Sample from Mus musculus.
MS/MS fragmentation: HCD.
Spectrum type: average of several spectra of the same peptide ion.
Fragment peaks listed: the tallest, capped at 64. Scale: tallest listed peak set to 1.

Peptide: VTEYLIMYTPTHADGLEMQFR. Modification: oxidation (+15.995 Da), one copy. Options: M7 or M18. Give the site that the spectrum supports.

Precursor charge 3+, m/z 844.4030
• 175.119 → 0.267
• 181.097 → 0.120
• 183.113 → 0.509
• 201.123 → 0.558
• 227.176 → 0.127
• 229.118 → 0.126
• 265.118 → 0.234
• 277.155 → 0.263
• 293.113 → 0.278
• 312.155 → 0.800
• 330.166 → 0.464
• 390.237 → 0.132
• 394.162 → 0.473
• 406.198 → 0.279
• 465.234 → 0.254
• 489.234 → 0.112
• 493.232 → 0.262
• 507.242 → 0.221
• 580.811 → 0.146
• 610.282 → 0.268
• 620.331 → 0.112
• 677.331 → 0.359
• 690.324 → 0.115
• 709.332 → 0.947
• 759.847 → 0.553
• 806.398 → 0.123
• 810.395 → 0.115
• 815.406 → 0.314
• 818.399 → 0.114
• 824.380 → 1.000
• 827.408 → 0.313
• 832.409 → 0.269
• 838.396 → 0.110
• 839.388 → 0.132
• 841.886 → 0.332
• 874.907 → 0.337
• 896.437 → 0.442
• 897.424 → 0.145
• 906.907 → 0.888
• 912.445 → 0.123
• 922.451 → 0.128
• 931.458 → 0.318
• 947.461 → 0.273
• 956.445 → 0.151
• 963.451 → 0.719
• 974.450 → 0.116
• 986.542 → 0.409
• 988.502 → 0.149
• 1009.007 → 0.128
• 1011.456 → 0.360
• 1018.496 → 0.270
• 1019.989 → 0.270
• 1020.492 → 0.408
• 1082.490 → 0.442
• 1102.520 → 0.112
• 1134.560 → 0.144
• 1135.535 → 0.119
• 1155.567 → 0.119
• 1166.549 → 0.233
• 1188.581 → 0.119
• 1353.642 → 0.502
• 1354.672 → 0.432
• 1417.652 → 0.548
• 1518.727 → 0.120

Putting the modification on M18 matches y12++ at 709.332, y7 at 896.437 and y12 at 1417.652; putting it on M7 does not. The modification sits at M18, so the peptide is VTEYLIMYTPTHADGLEM(ox)QFR.

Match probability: 99%
Marked peaks: 175.119 y1, 896.437 y7, 1011.456 y8, 1082.490 y9, 610.282 y10++, 1417.652 y12, 709.332 y12++, 1518.727 y13, 759.847 y13++, 906.907 y15++, 963.451 y16++, 1019.989 y17++, 201.123 b2, 330.166 b3, 493.232 b4, 818.399 b14++, 947.461 y8-CH4SO, 1018.496 y9-CH4SO, 1155.567 y10-CH4SO, 1353.642 y12-CH4SO, 677.331 y12-CH4SO++, 874.907 y15-CH4SO++, 931.458 y16-CH4SO++, 183.113 b2-H2O, 312.155 b3-H2O, 465.234 a4, 838.396 prec-H2O+++, 227.176 internal-LI, 265.118 internal-YT, 277.155 internal-YL, 293.113 internal-EY, 390.237 internal-YLI, 394.162 internal-TEY, 406.198 internal-EYL, 507.242 internal-TEYL, 1020.492 y17++ M+1